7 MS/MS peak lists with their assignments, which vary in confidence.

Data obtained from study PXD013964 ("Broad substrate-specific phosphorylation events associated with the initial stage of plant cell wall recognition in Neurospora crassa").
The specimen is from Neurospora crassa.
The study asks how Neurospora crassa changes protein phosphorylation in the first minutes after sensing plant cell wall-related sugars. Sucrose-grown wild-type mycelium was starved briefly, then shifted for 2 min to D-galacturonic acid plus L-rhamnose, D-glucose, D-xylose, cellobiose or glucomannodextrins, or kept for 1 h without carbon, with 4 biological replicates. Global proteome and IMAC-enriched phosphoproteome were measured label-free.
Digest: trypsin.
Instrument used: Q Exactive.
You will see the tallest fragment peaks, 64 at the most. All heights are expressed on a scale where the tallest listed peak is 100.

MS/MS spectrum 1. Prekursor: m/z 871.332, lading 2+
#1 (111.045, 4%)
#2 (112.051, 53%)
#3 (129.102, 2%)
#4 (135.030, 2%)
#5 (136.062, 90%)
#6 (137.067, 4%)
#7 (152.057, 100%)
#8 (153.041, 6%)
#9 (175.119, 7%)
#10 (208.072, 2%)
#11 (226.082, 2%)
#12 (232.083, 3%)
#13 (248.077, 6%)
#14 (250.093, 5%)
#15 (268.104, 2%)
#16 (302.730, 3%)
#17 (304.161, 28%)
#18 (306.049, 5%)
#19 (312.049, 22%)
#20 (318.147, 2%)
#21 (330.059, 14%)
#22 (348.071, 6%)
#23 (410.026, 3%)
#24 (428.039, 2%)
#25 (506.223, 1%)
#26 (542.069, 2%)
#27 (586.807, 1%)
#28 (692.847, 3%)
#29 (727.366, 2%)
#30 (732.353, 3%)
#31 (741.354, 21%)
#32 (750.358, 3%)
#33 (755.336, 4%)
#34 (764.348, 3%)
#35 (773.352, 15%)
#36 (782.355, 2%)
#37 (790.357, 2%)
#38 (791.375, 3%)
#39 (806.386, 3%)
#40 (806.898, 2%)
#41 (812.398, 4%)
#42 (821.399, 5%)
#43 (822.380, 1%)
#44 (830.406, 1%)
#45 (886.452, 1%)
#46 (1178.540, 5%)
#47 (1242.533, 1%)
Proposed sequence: LSSM(ox)AERPS(ph)T(ph)SDER
Certainty: outside chance, 15%
Other candidates: LS(ph)SM(ox)AERPS(ph)TSDER - outside chance, 15%; LSSM(ox)AERPS(ph)TS(ph)DER - outside chance, 15%; LS(ph)SM(ox)AERPST(ph)SDER - outside chance, 10%
Localization is not certain.
Peak labels for the first candidate: 175.12 y1 | 304.16 y2 | 506.22 b5 | 791.38 b7 | 773.35 b7-H2O

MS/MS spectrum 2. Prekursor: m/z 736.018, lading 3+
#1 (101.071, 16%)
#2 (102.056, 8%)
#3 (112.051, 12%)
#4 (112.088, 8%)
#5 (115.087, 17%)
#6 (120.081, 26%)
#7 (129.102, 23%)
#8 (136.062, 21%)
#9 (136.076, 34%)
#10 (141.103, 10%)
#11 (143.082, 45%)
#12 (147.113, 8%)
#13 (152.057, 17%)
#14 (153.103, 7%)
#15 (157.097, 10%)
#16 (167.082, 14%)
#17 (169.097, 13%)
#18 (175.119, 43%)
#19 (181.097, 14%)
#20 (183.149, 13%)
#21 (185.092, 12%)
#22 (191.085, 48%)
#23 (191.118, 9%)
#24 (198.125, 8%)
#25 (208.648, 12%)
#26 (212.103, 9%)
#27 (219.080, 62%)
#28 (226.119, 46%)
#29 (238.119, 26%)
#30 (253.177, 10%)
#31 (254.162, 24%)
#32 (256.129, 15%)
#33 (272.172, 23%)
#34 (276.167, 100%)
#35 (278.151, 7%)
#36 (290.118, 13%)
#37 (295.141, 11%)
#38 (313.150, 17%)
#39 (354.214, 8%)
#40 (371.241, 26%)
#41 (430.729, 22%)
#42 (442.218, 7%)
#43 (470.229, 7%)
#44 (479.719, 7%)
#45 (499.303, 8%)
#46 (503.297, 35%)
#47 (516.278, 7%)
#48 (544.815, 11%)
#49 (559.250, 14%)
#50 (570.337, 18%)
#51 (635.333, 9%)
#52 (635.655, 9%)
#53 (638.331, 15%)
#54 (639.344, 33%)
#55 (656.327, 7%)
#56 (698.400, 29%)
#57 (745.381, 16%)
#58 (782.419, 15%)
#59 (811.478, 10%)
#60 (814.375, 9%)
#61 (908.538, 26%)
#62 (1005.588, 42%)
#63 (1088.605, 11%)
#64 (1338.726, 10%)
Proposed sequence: SMAPSAPQSYT(ph)PPIQAQPVR
Certainty: probable, 90%
Other candidates: SMAPSAPQS(ph)YTPPIQAQPVR - outside chance, 5%
Localization is not certain.
Molecular formula: C93H149N26O32PS; Theoretical neutral mass: 2205.0290 Da; Explained intensity: 43%; Backbone bonds with an ion: 10 of 19
Peak labels for the first candidate: 175.12 y1 | 371.24 y3 | 499.30 y4 | 570.34 y5 | 698.40 y6 | 811.48 y7 | 908.54 y8 | 1005.59 y9 | 503.30 y9^2+ | 219.08 b2 | 290.12 b3 | 354.21 y3-NH3 | 544.82 y10-H3PO4^2+ | 1338.73 y12-H3PO4 | 782.42 y14-H3PO4^2+ | 191.09 a2 | 238.12 internal-APS-H2O | 256.13 internal-APS | 295.14 internal-PQS-H2O | 313.15 internal-PQS | 101.07 imm(Q) | 112.09 imm(R-NH3) | 136.08 imm(Y)

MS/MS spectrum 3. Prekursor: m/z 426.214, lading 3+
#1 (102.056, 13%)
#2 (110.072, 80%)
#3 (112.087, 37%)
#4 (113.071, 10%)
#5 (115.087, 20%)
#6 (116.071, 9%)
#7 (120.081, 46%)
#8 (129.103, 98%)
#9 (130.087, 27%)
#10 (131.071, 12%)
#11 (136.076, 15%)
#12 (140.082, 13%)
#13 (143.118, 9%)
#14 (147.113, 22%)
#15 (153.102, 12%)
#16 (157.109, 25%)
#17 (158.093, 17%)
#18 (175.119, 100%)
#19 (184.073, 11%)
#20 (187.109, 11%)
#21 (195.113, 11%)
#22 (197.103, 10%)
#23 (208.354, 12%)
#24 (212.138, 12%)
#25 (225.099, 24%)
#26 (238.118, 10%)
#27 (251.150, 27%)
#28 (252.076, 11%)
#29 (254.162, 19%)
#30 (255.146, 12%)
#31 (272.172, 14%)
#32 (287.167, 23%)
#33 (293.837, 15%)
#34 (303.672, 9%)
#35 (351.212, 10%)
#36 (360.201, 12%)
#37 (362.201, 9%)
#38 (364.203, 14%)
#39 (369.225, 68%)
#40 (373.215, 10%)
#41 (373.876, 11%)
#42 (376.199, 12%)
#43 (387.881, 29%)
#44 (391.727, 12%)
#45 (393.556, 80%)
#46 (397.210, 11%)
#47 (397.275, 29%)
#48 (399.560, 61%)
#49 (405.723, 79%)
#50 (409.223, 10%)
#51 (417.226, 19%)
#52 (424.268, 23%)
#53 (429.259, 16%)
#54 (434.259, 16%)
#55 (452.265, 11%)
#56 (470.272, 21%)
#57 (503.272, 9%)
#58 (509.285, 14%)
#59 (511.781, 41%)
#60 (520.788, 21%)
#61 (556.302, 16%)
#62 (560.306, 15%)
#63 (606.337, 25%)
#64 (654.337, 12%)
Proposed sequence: RPYRPGT(ph)PPR
Certainty: secure, 99%
Molecular formula: C53H86N19O16P; Theoretical neutral mass: 1275.6238 Da; Explained intensity: 43%; Backbone bonds with an ion: 7 of 9
Peak labels: 175.12 y1 | 272.17 y2 | 369.23 y3 | 254.16 b2 | 417.23 b3 | 287.17 b4^2+ | 364.20 b6^2+ | 157.11 y1-H2O | 158.09 y1-NH3 | 255.15 y2-NH3 | 351.21 y3-H2O | 452.27 y4-H3PO4 | 509.29 y5-H3PO4 | 606.34 y6-H3PO4 | 303.67 y6-H3PO4^2+ | 511.78 y9-H3PO4^2+ | 556.30 b4-NH3 | 405.72 b7-H3PO4^2+ | 393.56 precursor-H3PO4^3+ | 112.09 imm(R-NH3) | 136.08 imm(Y)

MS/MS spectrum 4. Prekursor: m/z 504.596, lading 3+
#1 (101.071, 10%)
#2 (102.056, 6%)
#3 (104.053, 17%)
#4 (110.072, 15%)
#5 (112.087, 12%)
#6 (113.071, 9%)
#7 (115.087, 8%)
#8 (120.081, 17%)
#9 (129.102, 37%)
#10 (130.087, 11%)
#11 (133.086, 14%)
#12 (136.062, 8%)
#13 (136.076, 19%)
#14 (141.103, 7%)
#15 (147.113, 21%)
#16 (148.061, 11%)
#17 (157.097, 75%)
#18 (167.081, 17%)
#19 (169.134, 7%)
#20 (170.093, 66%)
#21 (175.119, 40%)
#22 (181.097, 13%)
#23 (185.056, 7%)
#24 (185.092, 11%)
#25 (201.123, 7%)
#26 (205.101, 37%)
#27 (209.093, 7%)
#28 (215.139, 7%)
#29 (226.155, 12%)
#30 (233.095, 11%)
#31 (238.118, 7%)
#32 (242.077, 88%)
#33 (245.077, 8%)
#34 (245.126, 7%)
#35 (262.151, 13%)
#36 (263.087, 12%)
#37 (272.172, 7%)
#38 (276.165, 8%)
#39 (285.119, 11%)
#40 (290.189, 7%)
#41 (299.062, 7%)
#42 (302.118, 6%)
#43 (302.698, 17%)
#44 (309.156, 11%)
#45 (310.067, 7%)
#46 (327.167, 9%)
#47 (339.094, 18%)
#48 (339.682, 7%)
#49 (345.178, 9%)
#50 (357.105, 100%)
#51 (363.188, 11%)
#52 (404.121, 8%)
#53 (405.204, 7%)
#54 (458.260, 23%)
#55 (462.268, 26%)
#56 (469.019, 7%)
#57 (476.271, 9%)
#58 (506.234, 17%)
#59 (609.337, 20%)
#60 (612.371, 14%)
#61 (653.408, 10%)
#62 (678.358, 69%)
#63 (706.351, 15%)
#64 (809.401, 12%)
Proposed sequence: KPTITAAS(ph)SVISEK
Certainty: uncertain, 50%
Other candidates: KPTITAASS(ph)VISEK - outside chance, 35%
Localization is not certain.
Peak labels for the first candidate: 147.11 y1 | 363.19 y3 | 476.27 y4 | 226.16 b2 | 612.37 b6 | 129.10 y1-H2O | 130.09 y1-NH3 | 345.18 y3-H2O | 458.26 y4-H2O | 102.06 imm(E)

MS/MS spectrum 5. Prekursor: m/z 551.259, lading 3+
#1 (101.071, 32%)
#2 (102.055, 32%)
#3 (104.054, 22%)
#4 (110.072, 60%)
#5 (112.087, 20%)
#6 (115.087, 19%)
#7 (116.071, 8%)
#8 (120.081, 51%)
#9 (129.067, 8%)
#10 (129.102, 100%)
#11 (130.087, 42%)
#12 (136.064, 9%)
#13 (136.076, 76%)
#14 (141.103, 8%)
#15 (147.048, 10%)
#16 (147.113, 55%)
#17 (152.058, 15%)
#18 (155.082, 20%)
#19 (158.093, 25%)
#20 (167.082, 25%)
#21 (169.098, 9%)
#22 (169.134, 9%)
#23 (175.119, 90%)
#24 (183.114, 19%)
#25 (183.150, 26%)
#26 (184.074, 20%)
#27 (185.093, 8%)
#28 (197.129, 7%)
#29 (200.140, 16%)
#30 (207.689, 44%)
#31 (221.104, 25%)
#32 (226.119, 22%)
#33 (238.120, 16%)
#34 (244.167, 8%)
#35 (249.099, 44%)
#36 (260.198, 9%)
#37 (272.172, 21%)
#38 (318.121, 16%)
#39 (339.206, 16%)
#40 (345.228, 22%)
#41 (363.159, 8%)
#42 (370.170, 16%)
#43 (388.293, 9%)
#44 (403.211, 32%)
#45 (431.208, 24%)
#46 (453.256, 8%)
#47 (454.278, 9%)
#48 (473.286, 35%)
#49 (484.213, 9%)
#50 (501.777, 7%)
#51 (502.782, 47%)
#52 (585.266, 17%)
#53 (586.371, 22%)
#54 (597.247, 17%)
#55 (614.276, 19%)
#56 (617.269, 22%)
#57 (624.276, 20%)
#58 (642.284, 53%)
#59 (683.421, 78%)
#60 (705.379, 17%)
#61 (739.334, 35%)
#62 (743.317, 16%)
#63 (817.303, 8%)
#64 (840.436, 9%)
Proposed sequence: QRMS(ph)EEQPLQVAR
Certainty: secure, 99%
Molecular formula: C64H111N22O25PS; Theoretical neutral mass: 1650.7549 Da; Explained intensity: 28%; Backbone bonds with an ion: 5 of 12
Peak labels: 175.12 y1 | 345.23 y3 | 473.29 y4 | 586.37 y5 | 683.42 y6 | 739.33 b12^2+ | 158.09 y1-NH3 | 614.28 b5-H3PO4 | 743.32 b6-H3PO4 | 101.07 a1 | 339.21 internal-QPL | 102.06 imm(E) | 104.05 imm(M) | 112.09 imm(R-NH3)

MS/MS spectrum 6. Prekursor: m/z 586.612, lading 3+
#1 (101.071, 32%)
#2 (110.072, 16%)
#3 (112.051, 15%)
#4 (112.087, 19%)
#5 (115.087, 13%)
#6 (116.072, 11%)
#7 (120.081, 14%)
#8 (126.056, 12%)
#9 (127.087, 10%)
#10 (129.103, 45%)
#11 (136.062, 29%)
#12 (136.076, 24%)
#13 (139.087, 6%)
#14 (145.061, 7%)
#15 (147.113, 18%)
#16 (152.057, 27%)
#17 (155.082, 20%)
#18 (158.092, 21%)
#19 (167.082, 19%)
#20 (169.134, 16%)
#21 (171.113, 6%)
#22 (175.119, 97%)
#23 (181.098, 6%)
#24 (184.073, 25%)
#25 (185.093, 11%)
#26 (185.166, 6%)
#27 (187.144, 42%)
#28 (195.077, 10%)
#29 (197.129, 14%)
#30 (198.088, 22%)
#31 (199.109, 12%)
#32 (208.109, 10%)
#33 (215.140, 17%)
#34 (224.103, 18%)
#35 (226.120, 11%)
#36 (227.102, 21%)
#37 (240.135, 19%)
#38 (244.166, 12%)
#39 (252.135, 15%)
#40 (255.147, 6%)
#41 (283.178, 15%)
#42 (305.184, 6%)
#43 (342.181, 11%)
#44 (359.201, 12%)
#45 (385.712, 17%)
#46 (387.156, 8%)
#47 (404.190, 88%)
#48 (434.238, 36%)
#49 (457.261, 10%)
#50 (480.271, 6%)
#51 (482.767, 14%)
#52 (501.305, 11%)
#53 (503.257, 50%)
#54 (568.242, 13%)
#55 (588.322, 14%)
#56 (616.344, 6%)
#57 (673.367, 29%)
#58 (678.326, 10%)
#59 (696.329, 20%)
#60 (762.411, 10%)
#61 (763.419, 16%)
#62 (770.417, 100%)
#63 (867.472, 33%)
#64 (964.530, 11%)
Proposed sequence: GSLTNS(ph)PGPPPGLVGGDR
Certainty: probable, 95%
Molecular formula: C71H117N22O28P; Theoretical neutral mass: 1756.8145 Da; Explained intensity: 53%; Backbone bonds with an ion: 9 of 17
Peak labels: 175.12 y1 | 404.19 y4 | 503.26 y5 | 252.14 y5^2+ | 616.34 y6 | 673.37 y7 | 770.42 y8 | 385.71 y8^2+ | 867.47 y9 | 434.24 y9^2+ | 964.53 y10 | 482.77 y10^2+ | 145.06 b2 | 158.09 y1-NH3 | 240.14 b3-H2O | 696.33 b8-H3PO4 | 127.09 internal-PG-CO | 155.08 internal-PG | 171.11 internal-GL | 187.14 internal-LT-CO | 197.13 internal-LT-H2O | 215.14 internal-LT | 112.09 imm(R-NH3)

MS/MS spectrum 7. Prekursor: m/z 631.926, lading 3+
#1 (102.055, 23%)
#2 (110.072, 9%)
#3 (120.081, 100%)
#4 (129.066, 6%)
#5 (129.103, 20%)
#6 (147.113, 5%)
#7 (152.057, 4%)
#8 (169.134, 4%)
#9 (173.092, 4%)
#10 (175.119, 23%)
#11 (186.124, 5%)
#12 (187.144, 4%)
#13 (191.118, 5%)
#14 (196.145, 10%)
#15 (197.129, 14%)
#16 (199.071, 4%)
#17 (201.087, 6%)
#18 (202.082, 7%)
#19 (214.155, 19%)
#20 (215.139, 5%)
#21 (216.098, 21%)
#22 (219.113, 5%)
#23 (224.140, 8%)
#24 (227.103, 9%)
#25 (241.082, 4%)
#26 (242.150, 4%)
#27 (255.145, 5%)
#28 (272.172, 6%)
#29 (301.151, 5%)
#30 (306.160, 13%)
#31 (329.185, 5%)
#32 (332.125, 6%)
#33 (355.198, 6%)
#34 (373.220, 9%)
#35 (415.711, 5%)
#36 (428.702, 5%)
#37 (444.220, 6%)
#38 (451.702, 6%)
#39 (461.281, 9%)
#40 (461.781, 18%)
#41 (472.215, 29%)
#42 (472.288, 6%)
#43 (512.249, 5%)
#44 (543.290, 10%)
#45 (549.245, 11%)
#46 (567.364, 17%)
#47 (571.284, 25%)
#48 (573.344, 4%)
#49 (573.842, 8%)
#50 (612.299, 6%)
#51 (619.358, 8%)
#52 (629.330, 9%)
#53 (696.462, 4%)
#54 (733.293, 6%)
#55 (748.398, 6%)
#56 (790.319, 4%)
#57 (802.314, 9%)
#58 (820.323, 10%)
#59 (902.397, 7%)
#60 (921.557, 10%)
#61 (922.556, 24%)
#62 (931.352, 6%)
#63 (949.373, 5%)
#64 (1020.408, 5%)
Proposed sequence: TNLSNVFAESS(ph)DNEMR
Certainty: probable, 85%
Other candidates: TNLSNVFAES(ph)SDNEMR - outside chance, 15%
Localization is not certain.
Molecular formula: C73H117N22O33PS; Theoretical neutral mass: 1892.7612 Da; Explained intensity: 38%; Backbone bonds with an ion: 6 of 15
Peak labels for the first candidate: 175.12 y1 | 306.16 y2 | 549.25 y4 | 216.10 b2 | 329.19 b3 | 629.33 b6 | 733.29 y6-H3PO4 | 820.32 y7-H3PO4 | 949.37 y8-H3PO4 | 1020.41 y9-H3PO4 | 199.07 b2-NH3 | 512.25 b5-H2O | 612.30 b6-NH3 | 301.15 internal-SNV | 102.06 imm(E) | 120.08 imm(F)